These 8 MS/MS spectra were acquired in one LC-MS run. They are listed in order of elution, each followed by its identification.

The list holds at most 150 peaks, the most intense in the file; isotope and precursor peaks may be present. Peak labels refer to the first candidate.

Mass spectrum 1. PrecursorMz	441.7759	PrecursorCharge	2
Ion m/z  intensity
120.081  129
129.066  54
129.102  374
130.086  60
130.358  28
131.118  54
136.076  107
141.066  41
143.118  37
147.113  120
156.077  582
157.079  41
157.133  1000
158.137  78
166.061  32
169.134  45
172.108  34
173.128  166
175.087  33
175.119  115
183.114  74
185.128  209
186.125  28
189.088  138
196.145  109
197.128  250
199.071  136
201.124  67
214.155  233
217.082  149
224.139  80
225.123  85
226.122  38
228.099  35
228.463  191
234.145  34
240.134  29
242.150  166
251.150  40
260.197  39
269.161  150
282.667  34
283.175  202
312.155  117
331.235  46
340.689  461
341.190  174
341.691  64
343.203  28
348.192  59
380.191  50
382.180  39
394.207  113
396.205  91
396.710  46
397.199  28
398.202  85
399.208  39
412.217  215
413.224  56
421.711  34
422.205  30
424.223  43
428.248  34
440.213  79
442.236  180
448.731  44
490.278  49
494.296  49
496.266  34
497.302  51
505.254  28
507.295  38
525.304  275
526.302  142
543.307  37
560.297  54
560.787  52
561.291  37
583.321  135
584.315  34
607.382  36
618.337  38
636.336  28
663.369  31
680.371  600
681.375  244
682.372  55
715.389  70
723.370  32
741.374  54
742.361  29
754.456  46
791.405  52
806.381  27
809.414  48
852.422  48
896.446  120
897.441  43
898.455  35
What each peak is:
  147.11 y1 +K
  260.20 y2 +L
  331.24 y3 +A
  494.30 y4 +Y
  607.38 y5 +I
  754.46 y6 +F
  129.10 y1-H2O
  130.09 y1-NH3
  120.08 Imm-F
  136.08 Imm-Y
Top candidate: KFIYALK (confidence 0.90)
Species: Homo sapiens

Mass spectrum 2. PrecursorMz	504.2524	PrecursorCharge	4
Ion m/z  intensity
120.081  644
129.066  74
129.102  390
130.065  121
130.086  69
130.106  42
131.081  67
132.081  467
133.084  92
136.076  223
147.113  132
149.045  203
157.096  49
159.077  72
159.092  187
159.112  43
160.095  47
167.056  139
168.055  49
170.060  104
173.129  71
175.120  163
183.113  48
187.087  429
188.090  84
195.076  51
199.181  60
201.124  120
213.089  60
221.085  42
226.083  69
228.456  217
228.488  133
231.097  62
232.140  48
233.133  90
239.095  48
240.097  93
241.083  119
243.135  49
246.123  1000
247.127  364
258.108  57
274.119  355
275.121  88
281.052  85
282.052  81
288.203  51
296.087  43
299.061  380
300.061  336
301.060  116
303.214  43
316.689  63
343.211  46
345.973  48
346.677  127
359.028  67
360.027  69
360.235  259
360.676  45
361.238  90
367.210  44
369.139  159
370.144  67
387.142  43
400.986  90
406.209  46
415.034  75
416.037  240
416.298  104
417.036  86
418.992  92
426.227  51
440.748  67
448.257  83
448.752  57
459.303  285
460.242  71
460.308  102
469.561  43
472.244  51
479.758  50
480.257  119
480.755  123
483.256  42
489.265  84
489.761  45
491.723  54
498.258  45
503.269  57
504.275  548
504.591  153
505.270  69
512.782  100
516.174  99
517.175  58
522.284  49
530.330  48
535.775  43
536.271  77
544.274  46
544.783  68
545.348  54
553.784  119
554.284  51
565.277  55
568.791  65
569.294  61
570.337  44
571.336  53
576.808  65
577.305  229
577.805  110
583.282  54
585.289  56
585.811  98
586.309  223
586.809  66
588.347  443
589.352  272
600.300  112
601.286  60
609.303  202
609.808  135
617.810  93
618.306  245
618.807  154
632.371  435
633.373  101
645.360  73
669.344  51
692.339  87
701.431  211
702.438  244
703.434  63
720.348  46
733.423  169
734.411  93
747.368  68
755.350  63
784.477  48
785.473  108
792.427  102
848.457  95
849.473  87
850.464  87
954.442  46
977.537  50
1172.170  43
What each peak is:
  147.11 y1 +K
  303.21 y2 +R
  416.30 y3 +L
  632.37 y5 +SE
  316.69 y5^2+
  733.42 y6 +T
  367.21 y6^2+
  440.75 y7^2+ +F
  129.10 y1-H2O
  130.09 y1-NH3
  226.08 b2-NH3
  120.08 Imm-F
  136.08 Imm-Y
  130.11 y1-H2O isotope
  633.37 y5 isotope
Top candidate: NQEEYKEVNFTSELRK (confidence 0.90)
Species: Homo sapiens
Probably co-isolated: SWEEQM[+15.9949]IEVGRK, charge 3, m/z 503.24; its peaks: b2 274.12, y3 360.24, y4 459.30, y5 588.35, y6 701.43

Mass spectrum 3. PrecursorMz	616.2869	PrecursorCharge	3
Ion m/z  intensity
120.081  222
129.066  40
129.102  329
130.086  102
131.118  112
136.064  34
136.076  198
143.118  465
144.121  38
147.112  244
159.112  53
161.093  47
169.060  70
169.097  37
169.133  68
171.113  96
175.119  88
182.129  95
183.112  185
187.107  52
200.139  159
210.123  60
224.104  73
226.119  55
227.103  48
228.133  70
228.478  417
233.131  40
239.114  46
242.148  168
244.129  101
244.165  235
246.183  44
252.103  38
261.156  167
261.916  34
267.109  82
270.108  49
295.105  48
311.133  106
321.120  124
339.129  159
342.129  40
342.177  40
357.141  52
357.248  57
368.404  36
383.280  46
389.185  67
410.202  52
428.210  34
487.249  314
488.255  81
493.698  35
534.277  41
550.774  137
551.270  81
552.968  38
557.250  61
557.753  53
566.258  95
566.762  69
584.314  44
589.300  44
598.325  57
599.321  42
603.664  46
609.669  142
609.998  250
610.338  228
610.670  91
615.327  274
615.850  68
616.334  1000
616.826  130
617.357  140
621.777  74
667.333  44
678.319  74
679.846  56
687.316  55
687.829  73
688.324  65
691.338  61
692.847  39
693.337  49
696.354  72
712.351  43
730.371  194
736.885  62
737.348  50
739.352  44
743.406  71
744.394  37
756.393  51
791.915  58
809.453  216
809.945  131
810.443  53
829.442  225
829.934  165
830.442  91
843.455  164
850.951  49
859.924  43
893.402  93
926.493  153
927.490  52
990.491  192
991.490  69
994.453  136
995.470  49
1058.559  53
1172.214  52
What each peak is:
  147.11 y1 +K
  261.16 y2 +N
  487.25 y4 +PE
  244.13 y4^2+
  691.34 y6 +GF
  893.40 y8 +SD
  994.45 y9 +T
  566.26 y10^2+ +H
  687.32 y12^2+ +LE
  129.10 y1-H2O
  130.09 y1-NH3
  557.25 y10-H2O^2+
  621.78 y11-H2O^2+
  678.32 y12-H2O^2+
  169.06 b2-H2O
  270.11 b3-H2O
  357.14 b4-H2O
  120.08 Imm-F
  488.26 y4 isotope
  557.75 y10-H2O^2+ isotope
  566.76 y10^2+ isotope
Top candidate: EGTSVLEHTSDGFPENK (confidence 0.99)
Species: Homo sapiens

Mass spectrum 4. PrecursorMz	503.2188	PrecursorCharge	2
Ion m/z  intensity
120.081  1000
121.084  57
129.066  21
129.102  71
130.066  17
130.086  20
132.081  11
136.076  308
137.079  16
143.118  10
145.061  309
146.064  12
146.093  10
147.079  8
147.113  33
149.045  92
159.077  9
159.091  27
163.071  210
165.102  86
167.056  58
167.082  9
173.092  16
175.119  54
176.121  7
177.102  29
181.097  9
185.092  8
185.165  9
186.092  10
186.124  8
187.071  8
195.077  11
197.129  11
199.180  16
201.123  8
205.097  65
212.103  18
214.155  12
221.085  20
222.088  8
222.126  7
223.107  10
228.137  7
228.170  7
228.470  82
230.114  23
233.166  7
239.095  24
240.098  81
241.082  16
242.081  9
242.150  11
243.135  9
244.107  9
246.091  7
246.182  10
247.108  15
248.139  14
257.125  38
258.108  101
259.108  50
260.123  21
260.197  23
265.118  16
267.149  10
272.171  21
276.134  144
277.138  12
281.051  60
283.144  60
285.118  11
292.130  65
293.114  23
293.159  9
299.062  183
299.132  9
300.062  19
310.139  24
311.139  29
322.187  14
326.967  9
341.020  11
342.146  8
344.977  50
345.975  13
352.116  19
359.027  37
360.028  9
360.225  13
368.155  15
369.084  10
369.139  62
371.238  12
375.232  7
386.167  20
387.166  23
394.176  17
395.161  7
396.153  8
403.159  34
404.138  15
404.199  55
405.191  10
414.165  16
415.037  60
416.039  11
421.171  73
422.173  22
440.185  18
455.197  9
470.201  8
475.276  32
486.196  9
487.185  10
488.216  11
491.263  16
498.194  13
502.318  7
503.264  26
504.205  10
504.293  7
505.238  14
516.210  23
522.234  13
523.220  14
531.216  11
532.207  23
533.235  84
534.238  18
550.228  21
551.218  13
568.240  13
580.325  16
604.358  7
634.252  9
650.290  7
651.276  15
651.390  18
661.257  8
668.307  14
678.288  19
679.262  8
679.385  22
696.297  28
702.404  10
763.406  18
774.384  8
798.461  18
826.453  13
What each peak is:
  163.07 y2 +GS
  310.14 y3 +F
  276.13 b2 +FQ
  533.24 b4 +QE
  696.30 b5 +Y
  145.06 y2-H2O
  292.13 y3-H2O
  455.20 y4-H2O
  259.11 b2-NH3
  387.17 b3-NH3
  516.21 b4-NH3
  678.29 b5-H2O
  248.14 a2
  505.24 a4
  668.31 a5
  177.10 internal FG-CO
  205.10 internal FG
  230.11 internal QE-CO
  240.10 internal QE-H2O
  257.13 internal QQ
  258.11 internal QE
  265.12 internal EY-CO
  283.14 internal YF-CO
  293.11 internal EY
  311.14 internal YF
  368.16 internal QQE-H2O
  386.17 internal QQE
  403.16 internal QEY-H2O
  421.17 internal QEY
  568.24 internal QEYF
  120.08 Imm-F
  136.08 Imm-Y
  121.08 Imm-F isotope
  137.08 Imm-Y isotope
  146.06 y2-H2O isotope
  277.14 b2 isotope
  422.17 internal QEY isotope
  534.24 b4 isotope
Top candidate: FQQEYFGS (confidence 0.98)
Species: Homo sapiens

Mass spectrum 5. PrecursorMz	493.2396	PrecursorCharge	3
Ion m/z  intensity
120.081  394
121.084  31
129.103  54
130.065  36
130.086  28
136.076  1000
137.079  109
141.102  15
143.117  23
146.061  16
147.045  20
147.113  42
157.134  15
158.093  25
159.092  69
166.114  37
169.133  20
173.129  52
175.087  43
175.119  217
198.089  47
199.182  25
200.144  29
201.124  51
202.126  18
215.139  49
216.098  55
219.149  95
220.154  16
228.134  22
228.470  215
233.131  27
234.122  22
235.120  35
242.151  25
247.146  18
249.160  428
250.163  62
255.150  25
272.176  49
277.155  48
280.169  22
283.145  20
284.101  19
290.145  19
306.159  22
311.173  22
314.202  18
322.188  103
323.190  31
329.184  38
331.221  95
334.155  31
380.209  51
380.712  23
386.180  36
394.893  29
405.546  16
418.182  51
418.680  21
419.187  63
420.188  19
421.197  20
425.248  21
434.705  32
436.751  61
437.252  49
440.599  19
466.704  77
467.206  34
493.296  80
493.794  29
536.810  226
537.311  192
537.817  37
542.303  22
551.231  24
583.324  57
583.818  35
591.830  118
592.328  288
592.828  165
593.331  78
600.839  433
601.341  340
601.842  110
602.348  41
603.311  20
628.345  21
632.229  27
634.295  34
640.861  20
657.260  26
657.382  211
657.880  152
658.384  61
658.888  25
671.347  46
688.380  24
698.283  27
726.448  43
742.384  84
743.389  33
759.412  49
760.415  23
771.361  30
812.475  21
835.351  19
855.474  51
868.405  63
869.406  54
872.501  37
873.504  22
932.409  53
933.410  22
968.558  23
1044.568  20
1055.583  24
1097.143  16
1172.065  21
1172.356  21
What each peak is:
  175.12 y1 +R
  322.19 y2 +F
  698.28 y5 +NM[+15.9949]D
  835.35 y6 +H
  418.18 y6^2+
  932.41 y7 +P
  466.70 y7^2+
  247.15 b2 +VF
  158.09 y1-NH3
  634.30 y5-CH4SO
  386.18 y6-CH4SO^2+
  868.41 y7-CH4SO
  434.71 y7-CH4SO^2+
  219.15 a2
  120.08 Imm-F
  159.09 Imm-W
  121.08 Imm-F isotope
  220.15 a2 isotope
  323.19 y2 isotope
  418.68 y6^2+ isotope
  467.21 y7^2+ isotope
  869.41 y7-CH4SO isotope
  933.41 y7 isotope
Top candidate: VFWLPHNM[+15.9949]DFR (confidence 0.99)
Species: Homo sapiens

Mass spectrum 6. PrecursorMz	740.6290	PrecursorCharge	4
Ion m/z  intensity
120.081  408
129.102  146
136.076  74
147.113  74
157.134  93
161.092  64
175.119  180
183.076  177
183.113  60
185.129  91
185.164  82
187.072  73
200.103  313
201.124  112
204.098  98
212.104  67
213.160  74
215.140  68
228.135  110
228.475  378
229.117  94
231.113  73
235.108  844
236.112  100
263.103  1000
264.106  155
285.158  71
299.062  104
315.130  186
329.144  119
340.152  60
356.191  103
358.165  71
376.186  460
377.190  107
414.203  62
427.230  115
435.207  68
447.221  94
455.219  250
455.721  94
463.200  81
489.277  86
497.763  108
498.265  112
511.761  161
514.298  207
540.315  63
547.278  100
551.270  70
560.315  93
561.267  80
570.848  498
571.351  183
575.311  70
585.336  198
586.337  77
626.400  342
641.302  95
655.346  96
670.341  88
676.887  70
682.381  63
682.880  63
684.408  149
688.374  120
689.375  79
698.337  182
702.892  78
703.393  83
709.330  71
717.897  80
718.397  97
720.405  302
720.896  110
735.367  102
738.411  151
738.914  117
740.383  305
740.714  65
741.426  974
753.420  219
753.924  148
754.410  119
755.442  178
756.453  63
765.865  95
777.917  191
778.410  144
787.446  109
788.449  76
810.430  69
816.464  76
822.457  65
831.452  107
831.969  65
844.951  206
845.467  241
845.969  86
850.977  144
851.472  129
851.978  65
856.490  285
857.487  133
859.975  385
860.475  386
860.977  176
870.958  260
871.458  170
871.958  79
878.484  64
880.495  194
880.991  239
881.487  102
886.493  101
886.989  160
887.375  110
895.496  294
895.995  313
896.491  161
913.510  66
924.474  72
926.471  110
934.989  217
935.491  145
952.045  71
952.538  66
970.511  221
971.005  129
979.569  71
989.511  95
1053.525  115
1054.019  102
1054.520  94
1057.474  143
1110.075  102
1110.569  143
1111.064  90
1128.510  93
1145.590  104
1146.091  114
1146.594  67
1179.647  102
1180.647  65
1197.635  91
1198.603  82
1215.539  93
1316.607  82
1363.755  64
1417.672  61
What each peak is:
  147.11 y1 +K
  489.28 y8^2+
  810.43 y14^2+
  924.47 y16^2+ +VE
  1053.53 y18^2+ +EE
  1110.08 y19^2+ +L
  1145.59 y20^2+ +A
  200.10 b2 +AQ
  329.14 b3 +E
  670.34 b6 +VEL
  129.10 y1-H2O
  183.08 b2-NH3
  120.08 Imm-F
  1054.02 y18^2+ isotope
  1054.52 y18^2+ 2nd isotope
  1110.57 y19^2+ isotope
  1111.06 y19^2+ 2nd isotope
  1146.09 y20^2+ isotope
  1146.59 y20^2+ 2nd isotope
Top candidate: AQEVELALEEVEKAGEEQAKFENQLK (confidence 0.90)
Species: Homo sapiens
Probably co-isolated: QFGFIVLTTSAGIMDHEEAR, charge 3, m/z 741.37; its peaks: y1 175.12, y5 641.30, y7 887.38, y9 1057.47, y10 1128.51, y11 1215.54

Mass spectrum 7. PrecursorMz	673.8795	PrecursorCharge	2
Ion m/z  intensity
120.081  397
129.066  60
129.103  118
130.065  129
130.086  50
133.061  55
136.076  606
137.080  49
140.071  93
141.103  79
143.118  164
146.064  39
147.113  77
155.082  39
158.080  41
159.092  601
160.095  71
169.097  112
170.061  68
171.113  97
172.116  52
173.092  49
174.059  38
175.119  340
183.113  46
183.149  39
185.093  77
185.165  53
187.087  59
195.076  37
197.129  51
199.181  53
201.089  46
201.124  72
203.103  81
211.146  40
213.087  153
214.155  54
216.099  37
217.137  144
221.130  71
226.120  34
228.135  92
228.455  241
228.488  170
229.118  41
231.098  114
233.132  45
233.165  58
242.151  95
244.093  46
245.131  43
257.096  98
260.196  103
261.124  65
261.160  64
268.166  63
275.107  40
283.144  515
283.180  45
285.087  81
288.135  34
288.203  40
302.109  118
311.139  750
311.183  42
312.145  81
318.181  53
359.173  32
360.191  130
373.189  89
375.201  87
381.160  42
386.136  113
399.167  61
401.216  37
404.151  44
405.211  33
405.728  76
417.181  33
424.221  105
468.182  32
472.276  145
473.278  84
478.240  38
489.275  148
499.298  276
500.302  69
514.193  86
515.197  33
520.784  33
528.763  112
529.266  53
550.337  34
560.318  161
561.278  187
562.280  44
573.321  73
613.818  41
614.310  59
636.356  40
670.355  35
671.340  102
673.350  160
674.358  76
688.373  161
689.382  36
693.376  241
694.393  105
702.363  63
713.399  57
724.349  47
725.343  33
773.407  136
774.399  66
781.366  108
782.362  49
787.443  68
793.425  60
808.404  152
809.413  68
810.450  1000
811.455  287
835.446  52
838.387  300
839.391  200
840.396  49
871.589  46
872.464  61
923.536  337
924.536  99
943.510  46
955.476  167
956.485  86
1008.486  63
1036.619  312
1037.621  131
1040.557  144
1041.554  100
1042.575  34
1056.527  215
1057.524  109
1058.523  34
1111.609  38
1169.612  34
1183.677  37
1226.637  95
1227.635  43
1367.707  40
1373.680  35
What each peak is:
  175.12 y1 +R
  550.34 y4 +VIY
  713.40 y5 +Y
  810.45 y6 +P
  405.73 y6^2+
  923.54 y7 +L
  1036.62 y8 +I
  1183.68 y9 +F
  311.14 b2 +YF
  424.22 b3 +I
  793.43 y6-NH3
  283.14 a2
  360.19 internal PYV
  473.28 internal LPYV
  120.08 Imm-F
  136.08 Imm-Y
  137.08 Imm-Y isotope
  312.15 b2 isotope
  811.46 y6 isotope
  924.54 y7 isotope
  1037.62 y8 isotope
Top candidate: YFILPYVIYR (confidence 0.99)

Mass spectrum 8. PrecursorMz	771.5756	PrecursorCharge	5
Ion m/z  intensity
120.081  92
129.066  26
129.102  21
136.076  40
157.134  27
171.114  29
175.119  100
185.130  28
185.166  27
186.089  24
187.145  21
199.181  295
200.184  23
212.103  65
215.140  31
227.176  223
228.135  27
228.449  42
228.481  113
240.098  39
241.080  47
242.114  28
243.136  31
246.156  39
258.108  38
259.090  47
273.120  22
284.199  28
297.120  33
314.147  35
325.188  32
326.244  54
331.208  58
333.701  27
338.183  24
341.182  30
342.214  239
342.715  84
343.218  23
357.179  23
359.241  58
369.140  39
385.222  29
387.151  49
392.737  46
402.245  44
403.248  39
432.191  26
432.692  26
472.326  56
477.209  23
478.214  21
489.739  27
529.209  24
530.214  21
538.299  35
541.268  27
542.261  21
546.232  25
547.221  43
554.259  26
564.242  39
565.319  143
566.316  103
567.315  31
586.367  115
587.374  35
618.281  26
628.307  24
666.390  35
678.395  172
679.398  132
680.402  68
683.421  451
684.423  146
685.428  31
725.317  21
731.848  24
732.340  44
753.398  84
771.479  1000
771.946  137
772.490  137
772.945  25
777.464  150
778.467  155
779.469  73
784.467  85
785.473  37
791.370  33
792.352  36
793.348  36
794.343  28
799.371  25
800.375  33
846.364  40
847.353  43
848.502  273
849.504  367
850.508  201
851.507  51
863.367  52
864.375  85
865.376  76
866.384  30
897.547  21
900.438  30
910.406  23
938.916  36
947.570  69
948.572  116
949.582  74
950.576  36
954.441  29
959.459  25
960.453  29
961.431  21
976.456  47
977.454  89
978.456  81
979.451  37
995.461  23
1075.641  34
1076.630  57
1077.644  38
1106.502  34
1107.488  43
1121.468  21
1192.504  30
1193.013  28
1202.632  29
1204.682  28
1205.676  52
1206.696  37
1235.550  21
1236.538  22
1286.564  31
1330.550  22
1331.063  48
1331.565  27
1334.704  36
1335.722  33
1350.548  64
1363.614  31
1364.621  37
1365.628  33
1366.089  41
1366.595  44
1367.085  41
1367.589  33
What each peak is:
  175.12 y1 +R
  246.16 y2 +A
  359.24 y3 +L
  472.33 y4 +L
  586.37 y5 +N
  683.42 y6 +P
  342.21 y6^2+
  784.47 y7 +T
  392.74 y7^2+
  897.55 y8 +L
  800.38 b13^2+
  666.39 y6-NH3
  333.70 y6-NH3^2+
  273.12 internal GNT
  284.20 internal ILG
  325.19 internal PNL
  357.18 internal LQD
  120.08 Imm-F
  136.08 Imm-Y
  342.72 y6^2+ isotope
  343.22 y6^2+ 2nd isotope
  587.37 y5 isotope
  684.42 y6 isotope
  685.43 y6 2nd isotope
  785.47 y7 isotope
Top candidate: YCYYNETHKILGNTFGM[+15.9949]CVLQDFEALTPNLLAR (confidence 0.90)
Species: Homo sapiens
Probably co-isolated: QGQYSPMAIEEQVAVIYAGVR, charge 3, m/z 770.39; its peaks: b2 186.09, b3 314.15, y3 331.21, y4 402.25, b4 477.21, b5 564.24, y6 678.40, y7 777.46, y8 848.50, b8 863.37, y9 947.57, b9 976.46

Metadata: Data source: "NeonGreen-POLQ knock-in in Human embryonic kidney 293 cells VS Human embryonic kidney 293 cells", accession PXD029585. The biological source of the sample is Homo sapiens. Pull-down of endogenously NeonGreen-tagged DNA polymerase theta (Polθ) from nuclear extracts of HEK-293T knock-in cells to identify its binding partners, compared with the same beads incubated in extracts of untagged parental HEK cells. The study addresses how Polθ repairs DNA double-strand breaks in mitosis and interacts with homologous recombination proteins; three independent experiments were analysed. Experimental condition: strain: HEK-293T; material: nuclear extract; extract: mNeonGreen-Trap immunoprecipitation. Proteolytic enzyme: trypsin. Spectra were acquired by HCD fragmentation; the instrument was Orbitrap Exploris 480.